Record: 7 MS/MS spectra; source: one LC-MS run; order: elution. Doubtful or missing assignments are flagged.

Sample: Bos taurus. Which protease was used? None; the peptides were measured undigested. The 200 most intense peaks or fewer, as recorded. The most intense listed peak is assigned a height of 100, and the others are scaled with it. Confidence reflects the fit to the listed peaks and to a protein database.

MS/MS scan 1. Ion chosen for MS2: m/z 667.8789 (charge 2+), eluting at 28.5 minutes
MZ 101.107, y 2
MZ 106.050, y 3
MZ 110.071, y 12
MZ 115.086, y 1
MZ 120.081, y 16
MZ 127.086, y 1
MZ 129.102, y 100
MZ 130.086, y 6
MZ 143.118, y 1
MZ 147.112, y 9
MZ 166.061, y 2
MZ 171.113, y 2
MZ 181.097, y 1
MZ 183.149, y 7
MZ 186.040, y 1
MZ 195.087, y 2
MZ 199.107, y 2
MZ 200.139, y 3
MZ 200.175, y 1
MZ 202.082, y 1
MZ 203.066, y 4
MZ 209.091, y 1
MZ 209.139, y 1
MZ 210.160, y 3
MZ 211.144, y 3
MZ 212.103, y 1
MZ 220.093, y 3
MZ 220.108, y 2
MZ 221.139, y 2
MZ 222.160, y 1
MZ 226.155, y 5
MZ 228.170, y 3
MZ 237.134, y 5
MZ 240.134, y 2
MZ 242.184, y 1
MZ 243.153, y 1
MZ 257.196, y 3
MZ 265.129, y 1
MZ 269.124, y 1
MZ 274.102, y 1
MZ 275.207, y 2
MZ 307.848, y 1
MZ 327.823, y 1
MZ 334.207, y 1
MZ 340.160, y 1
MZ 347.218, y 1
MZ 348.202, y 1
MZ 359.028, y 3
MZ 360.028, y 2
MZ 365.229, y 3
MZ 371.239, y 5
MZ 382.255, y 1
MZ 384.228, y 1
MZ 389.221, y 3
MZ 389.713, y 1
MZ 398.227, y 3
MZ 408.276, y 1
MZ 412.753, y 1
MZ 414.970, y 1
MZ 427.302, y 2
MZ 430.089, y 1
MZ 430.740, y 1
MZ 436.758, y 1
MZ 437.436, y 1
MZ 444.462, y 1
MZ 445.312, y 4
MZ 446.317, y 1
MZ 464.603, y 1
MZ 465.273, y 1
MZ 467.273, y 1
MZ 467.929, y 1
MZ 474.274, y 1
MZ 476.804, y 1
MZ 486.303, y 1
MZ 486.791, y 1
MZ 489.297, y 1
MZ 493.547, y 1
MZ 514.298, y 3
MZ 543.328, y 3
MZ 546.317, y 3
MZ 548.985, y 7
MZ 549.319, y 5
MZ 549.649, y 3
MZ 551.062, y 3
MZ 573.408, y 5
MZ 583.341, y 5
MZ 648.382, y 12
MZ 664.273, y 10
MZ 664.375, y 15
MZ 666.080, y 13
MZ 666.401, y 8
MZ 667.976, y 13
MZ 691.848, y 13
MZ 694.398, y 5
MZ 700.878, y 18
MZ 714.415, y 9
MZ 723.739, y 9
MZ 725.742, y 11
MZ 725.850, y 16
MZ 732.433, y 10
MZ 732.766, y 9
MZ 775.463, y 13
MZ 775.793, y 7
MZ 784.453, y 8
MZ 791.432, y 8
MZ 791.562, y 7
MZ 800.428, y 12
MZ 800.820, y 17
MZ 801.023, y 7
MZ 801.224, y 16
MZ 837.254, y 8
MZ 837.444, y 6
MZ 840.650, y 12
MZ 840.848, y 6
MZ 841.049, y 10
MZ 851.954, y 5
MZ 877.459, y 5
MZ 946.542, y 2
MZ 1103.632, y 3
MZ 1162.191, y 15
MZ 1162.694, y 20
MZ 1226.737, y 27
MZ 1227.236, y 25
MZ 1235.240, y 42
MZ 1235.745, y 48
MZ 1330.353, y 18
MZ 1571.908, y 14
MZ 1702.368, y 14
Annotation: nothing assigned
Candidate: unidentified

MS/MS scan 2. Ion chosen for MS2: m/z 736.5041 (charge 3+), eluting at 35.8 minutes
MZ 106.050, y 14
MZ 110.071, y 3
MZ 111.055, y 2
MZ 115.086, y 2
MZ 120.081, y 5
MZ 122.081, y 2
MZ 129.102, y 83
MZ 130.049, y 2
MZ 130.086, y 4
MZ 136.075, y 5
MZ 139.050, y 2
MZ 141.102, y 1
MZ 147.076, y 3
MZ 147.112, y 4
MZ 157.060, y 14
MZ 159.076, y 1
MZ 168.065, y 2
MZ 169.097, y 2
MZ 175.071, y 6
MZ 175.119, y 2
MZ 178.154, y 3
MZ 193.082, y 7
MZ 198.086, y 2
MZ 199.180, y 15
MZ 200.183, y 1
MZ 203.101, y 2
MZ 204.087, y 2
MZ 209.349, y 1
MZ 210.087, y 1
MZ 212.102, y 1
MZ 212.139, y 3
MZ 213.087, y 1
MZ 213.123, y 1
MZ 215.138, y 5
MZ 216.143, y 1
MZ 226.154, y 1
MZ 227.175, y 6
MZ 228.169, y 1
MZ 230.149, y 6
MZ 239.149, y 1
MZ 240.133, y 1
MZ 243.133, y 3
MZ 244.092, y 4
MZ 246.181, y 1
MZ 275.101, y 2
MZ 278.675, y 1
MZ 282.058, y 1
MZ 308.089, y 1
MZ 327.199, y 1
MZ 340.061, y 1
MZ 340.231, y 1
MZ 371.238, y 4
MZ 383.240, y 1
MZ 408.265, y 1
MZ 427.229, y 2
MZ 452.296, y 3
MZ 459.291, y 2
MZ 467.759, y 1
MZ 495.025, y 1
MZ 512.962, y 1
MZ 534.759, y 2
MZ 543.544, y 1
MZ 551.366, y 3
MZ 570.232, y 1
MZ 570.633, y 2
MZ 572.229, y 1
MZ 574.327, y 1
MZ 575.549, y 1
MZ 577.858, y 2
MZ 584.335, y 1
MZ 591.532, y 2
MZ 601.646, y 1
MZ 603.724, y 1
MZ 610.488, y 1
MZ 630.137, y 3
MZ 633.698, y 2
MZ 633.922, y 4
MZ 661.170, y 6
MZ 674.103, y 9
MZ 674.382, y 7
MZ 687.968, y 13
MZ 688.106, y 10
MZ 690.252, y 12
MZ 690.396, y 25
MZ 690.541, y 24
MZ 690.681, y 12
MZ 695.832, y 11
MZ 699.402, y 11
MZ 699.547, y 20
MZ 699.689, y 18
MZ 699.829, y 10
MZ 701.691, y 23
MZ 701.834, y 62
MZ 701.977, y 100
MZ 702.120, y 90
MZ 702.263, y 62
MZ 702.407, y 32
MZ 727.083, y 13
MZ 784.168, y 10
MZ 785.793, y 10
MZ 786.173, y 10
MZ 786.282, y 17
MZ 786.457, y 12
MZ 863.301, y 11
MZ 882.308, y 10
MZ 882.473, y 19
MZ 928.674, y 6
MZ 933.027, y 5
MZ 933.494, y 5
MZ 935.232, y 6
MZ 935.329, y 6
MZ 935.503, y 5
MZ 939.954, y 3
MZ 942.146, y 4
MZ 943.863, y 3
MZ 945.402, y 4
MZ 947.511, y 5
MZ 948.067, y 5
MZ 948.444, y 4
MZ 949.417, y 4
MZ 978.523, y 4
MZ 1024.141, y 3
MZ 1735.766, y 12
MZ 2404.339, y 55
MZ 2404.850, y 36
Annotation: nothing assigned
Candidate: no peptide assigned

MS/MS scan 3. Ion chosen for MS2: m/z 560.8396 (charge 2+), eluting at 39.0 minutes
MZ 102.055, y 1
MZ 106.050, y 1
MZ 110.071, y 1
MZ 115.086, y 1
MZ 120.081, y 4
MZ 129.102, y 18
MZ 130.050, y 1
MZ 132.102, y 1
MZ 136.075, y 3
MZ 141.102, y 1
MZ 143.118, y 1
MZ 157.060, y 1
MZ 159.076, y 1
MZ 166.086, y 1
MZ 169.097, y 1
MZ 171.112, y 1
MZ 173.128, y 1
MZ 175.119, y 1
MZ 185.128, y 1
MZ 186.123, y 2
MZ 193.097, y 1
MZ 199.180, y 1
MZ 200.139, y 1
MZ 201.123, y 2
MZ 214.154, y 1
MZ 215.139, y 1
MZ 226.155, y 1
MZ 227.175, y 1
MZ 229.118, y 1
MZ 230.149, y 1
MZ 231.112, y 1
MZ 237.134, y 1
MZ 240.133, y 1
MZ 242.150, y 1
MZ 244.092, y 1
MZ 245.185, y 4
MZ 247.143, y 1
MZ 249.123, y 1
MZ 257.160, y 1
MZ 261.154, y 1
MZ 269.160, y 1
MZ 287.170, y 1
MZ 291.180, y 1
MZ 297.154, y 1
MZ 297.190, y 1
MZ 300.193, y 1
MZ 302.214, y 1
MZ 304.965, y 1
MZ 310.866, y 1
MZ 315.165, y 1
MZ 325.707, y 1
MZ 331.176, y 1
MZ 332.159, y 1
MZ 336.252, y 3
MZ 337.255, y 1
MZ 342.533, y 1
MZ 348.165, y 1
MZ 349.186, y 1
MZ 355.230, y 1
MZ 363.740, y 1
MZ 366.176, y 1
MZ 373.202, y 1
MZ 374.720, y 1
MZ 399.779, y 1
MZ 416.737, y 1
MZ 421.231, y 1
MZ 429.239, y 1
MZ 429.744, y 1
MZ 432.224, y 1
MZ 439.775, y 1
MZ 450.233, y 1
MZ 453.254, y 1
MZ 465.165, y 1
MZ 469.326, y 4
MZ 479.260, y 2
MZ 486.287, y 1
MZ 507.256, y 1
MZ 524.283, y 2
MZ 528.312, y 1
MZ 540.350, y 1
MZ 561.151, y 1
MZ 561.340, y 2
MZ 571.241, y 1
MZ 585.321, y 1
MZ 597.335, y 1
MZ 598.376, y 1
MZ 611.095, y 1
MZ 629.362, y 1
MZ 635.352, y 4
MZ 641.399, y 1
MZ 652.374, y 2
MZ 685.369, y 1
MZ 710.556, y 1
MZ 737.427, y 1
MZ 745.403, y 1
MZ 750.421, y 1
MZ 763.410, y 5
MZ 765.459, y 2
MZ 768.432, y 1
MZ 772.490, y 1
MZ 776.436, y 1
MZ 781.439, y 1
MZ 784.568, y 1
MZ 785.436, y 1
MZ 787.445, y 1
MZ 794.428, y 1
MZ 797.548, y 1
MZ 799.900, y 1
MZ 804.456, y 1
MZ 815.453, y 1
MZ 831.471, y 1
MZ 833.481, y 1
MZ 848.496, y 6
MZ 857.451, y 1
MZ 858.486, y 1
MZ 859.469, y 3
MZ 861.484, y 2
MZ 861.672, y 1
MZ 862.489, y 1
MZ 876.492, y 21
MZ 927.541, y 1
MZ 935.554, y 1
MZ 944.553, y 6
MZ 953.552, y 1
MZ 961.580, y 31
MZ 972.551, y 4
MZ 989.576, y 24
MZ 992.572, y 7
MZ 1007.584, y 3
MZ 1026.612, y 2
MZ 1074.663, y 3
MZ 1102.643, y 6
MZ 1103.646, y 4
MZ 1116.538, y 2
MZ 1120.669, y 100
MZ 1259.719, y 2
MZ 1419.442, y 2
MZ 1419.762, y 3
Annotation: 132.102: y(1) | 136.075: imm(Y) | 169.097: b(2)-NH3 | 186.123: b(2) | 227.175: y(2)-H2O | 245.185: y(2) | 269.160: TGK-H2O internal | 287.170: TGK internal | 331.176: b(3)-H2O | 332.159: b(3)-NH3 | 349.186: b(3) | 373.202: b(7)-H2O²⁺ | 429.744: b(8)-H2O²⁺ | 432.224: b(4)-H2O | 450.233: b(4) | 479.260: a(5) | 486.287: b(9)-H2O²⁺ | 507.256: b(5) | 635.352: b(6) | 745.403: b(7)-H2O | 763.410: b(7) | 772.490: y(7) | 848.496: a(8) | 858.486: b(8)-H2O | 859.469: b(8)-NH3 | 876.492: b(8) | 935.554: y(8) | 961.580: a(9) | 972.551: b(9)-NH3 | 989.576: b(9) | 992.572: y(9) | 1120.669: prec
Candidate: KGYTGKQLLL (firm)
PTMs: none; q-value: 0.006; Protein match: T-cell surface glycoprotein CD3 epsilon chain (CD3E, Q28073)

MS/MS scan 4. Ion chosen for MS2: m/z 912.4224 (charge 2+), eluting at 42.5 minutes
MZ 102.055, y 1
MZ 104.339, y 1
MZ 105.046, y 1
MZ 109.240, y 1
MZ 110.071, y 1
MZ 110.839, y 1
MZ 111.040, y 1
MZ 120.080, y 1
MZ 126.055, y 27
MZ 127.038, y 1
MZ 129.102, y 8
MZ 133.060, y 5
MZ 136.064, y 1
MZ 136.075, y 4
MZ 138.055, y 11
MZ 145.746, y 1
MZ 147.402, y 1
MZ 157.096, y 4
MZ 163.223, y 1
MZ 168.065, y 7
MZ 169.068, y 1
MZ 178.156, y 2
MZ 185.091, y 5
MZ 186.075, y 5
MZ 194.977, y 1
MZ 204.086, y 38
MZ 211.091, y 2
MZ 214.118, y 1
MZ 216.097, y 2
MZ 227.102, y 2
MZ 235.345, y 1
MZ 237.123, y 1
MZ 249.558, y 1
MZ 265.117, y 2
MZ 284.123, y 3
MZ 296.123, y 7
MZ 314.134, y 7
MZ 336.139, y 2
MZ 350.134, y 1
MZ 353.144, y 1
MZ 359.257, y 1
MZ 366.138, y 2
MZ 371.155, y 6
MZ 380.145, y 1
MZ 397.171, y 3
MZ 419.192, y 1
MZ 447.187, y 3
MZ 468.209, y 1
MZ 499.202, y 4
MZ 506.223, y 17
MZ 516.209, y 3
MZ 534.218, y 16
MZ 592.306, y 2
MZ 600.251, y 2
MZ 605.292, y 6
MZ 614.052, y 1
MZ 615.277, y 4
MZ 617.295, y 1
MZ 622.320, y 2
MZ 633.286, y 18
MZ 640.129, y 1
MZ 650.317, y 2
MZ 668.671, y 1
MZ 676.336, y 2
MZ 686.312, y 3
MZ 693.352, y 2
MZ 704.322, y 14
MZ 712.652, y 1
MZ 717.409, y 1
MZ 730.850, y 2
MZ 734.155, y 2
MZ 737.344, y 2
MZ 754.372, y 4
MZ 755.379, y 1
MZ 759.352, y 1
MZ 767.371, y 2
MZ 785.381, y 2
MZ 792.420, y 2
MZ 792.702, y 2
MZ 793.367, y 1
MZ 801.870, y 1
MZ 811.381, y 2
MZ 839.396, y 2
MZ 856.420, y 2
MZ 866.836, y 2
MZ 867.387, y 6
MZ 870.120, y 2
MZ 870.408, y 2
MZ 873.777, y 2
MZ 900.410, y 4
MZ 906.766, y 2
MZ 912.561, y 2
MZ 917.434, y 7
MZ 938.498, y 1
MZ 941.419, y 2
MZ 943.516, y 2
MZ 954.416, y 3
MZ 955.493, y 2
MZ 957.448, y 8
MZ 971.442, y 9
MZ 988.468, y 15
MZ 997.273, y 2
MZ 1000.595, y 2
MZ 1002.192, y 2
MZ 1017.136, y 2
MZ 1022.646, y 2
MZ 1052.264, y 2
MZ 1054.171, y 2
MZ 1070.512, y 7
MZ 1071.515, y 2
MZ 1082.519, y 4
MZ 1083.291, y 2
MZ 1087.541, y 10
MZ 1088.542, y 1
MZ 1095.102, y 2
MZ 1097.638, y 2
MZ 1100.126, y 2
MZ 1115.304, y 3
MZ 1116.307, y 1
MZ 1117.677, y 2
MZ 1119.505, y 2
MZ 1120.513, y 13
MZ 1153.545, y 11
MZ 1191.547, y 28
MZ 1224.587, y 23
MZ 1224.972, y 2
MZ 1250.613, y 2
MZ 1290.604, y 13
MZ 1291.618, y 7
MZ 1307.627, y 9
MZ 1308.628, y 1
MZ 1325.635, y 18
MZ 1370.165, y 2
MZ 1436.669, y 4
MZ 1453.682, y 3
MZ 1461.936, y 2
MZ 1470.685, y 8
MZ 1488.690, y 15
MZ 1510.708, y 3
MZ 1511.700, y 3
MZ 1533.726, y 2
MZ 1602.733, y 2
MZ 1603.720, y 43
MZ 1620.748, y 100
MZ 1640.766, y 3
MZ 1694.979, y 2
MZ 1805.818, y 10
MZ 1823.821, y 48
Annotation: 102.055: a(1) | 216.097: y(3)-H2O | 227.102: b(2) | 284.123: b(3) | 353.144: b(4)-H2O | 371.155: b(4) | 600.251: b(7) | 767.371: b(15)²⁺ | 839.396: b(17)²⁺ | 900.410: b(9) | 1224.587: y(12) | 1290.604: b(13)-NH3 | 1291.618: b(13)-NH3 13C | 1307.627: b(13) | 1308.628: b(13) 13C | 1325.635: y(13) | 1436.669: b(14) | 1453.682: y(15) | 1533.726: b(15)
Candidate: EPGSAGTWNPGRPEPGSAG (tentative)

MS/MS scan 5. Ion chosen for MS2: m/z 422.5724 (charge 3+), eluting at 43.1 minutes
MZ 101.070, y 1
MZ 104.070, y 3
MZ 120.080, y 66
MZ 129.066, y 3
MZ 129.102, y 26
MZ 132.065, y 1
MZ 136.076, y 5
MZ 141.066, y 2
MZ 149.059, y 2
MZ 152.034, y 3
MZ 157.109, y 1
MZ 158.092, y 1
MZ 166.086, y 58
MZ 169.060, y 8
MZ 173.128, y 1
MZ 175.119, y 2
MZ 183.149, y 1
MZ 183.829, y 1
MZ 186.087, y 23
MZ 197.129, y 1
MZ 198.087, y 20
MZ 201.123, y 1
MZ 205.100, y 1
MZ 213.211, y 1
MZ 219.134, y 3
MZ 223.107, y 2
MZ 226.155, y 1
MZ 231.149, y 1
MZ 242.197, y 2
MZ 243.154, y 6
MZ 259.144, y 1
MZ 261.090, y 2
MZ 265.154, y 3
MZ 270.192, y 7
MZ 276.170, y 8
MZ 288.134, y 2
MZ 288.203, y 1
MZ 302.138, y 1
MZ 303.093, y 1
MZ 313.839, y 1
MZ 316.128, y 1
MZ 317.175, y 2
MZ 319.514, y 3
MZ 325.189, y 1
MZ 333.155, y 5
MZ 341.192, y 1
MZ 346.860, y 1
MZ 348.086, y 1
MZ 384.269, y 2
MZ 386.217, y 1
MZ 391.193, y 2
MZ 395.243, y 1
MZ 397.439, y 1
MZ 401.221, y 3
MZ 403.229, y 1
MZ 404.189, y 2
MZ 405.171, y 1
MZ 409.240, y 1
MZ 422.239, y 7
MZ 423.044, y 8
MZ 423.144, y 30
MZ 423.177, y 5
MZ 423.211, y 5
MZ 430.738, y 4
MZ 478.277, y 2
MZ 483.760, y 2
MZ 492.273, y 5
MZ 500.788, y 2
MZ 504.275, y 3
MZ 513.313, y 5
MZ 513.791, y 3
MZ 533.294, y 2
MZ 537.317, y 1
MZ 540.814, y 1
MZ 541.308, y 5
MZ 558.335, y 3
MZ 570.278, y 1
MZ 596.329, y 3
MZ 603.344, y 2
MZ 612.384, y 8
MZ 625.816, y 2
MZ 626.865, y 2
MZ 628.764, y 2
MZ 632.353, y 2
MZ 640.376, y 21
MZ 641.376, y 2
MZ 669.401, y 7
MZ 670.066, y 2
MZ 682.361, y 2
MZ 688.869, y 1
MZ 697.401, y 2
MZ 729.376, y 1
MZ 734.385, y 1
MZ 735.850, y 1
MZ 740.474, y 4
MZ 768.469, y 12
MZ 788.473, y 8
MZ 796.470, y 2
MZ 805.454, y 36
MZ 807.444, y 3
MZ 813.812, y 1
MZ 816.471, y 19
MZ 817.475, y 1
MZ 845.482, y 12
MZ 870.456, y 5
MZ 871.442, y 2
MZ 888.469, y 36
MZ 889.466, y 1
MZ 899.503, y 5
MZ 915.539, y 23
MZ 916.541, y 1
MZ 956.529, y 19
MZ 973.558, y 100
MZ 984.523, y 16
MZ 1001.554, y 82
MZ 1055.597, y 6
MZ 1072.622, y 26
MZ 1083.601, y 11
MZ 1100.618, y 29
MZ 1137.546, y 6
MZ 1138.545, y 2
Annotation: 101.070: imm(Q) | 120.080: imm(F) | 158.092: a(2) | 166.086: y(1) | 169.060: b(2)-NH3 | 173.128: SI-CO internal | 186.087: b(2) | 201.123: SI internal | 226.155: KP internal | 265.154: y(2) | 276.170: FK internal | 316.128: b(3)-NH3 | 333.155: b(3) | 341.192: PSR internal | 401.221: b(7)²⁺ | 403.229: y(7)²⁺ | 492.273: b(9)-H2O²⁺ | 540.814: y(9)²⁺ | 541.308: PSRSI internal | 596.329: y(10)-NH3²⁺ | 640.376: PSRSIV internal | 641.376: PSRSIV internal 13C | 805.454: y(7) | 870.456: b(8)-H2O | 871.442: b(8)-NH3 | 888.469: b(8) | 889.466: b(8) 13C | 915.539: y(8)-H2O | 916.541: y(8)-H2O 13C | 973.558: a(9) | 984.523: b(9)-NH3 | 1001.554: b(9) | 1072.622: a(10) | 1083.601: b(10)-NH3 | 1100.618: b(10)
Candidate: GQFKPSRSIVF (good)
PTMs: none; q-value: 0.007; Protein match: Transferrin receptor protein 1 (TFRC, A0AAA9U1C1)

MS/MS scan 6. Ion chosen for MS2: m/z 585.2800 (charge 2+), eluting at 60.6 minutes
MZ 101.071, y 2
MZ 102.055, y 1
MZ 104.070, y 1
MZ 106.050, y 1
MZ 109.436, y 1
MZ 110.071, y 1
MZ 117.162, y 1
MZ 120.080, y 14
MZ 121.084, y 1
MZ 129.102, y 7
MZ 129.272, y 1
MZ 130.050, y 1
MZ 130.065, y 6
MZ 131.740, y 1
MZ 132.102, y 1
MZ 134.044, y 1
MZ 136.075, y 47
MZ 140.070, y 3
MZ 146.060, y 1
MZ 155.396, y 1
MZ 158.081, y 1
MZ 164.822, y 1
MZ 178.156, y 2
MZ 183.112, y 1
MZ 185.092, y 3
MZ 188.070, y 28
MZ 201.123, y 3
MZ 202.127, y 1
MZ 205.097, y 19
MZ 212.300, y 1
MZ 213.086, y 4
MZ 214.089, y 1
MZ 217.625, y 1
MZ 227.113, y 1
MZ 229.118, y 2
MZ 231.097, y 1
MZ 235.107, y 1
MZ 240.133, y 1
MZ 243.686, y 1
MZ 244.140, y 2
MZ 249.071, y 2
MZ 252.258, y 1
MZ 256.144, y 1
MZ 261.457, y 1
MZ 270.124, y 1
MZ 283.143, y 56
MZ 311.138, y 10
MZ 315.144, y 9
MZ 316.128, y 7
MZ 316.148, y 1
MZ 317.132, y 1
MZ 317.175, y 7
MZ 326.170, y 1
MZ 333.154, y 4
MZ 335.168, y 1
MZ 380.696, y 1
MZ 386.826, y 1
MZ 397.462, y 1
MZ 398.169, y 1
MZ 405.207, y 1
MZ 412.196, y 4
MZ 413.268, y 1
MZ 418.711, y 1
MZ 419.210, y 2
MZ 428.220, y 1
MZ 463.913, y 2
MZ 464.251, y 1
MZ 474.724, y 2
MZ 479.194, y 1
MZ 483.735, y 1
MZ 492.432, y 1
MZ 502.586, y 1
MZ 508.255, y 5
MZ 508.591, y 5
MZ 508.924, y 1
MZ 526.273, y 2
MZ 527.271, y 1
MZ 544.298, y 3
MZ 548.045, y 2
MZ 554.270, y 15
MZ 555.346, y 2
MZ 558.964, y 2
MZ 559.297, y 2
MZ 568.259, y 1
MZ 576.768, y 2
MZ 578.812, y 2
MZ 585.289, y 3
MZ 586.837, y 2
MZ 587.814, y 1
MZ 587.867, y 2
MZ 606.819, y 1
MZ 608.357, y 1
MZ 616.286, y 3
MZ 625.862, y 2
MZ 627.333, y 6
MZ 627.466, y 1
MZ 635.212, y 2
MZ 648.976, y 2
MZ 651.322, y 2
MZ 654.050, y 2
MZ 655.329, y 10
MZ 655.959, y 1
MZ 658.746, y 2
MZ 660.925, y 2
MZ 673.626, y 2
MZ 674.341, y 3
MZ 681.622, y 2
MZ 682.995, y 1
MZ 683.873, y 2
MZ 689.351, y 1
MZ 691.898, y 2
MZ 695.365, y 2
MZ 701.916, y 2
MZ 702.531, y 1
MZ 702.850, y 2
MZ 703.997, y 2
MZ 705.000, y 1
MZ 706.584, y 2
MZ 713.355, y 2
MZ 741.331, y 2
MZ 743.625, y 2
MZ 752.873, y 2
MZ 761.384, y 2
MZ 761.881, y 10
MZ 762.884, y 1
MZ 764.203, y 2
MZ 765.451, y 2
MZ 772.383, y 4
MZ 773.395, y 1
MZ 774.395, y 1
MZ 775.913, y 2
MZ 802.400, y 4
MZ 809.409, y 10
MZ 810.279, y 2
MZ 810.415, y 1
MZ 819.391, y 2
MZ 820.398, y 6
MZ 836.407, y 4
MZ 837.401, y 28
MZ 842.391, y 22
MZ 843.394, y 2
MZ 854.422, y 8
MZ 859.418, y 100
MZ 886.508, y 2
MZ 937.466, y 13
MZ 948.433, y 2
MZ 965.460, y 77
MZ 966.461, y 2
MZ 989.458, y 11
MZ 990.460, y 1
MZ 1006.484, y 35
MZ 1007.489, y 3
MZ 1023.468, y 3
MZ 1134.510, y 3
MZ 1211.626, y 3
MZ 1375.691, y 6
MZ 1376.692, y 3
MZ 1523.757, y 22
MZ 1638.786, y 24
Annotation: 101.071: imm(Q) | 120.080: imm(F) | 121.084: imm(F) 13C | 136.075: imm(Y) | 205.097: y(1) | 235.107: FS internal | 244.140: SR internal | 283.143: a(2) | 311.138: b(2) | 315.144: y(2)-H2O | 316.128: y(2)-NH3 | 316.148: y(2)-H2O 13C | 317.132: y(2)-NH3 13C | 333.154: y(2) | 398.169: b(3) | 412.196: PWQ internal | 474.724: b(7)-NH3²⁺ | 526.273: a(4) | 527.271: SRPW internal | 554.270: b(4) | 576.768: prec-NH3²⁺ | 616.286: y(4) | 651.322: b(5) | 772.383: y(5) | 809.409: a(6) | 810.415: a(6) 13C | 819.391: b(6)-H2O | 837.401: b(6) | 842.391: y(6)-NH3 | 843.394: y(6)-NH3 13C | 859.418: y(6) | 937.466: a(7) | 948.433: b(7)-NH3 | 965.460: b(7) | 966.461: b(7) 13C | 989.458: y(7)-NH3 | 990.460: y(7)-NH3 13C | 1006.484: y(7) | 1007.489: y(7) 13C
Candidate: YFSRPWQW (firm)
PTMs: none; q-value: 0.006; Protein match: Serine hydrolase RBBP9 (RBBP9, A0AAA9SZ65)

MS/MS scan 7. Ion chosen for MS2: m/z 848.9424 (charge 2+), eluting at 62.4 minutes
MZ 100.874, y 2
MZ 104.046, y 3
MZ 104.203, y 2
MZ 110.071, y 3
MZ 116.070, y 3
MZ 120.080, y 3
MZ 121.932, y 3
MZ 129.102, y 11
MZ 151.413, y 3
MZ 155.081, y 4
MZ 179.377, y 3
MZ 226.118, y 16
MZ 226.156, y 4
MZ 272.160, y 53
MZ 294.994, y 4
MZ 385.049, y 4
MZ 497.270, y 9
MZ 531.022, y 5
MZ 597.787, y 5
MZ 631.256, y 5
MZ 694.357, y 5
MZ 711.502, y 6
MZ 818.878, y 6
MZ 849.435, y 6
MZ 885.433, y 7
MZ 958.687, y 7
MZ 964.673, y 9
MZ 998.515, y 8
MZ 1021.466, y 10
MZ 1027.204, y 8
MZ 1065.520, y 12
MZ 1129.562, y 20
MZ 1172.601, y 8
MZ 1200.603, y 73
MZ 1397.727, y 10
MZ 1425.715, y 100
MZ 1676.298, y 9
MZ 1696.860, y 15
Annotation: 155.081: PG internal | 226.118: PQ internal | 272.160: y(3) | 497.270: y(5) | 885.433: b(8) | 998.515: b(9) | 1129.562: b(10) | 1172.601: a(11) | 1200.603: b(11) | 1425.715: b(13) | 1696.860: prec
Candidate: ARNLSDIDLMAPQPGV (good)
PTMs: none; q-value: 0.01; Protein match: Mitochondrial import receptor subunit TOM6 homolog (TOMM6, Q56JY4)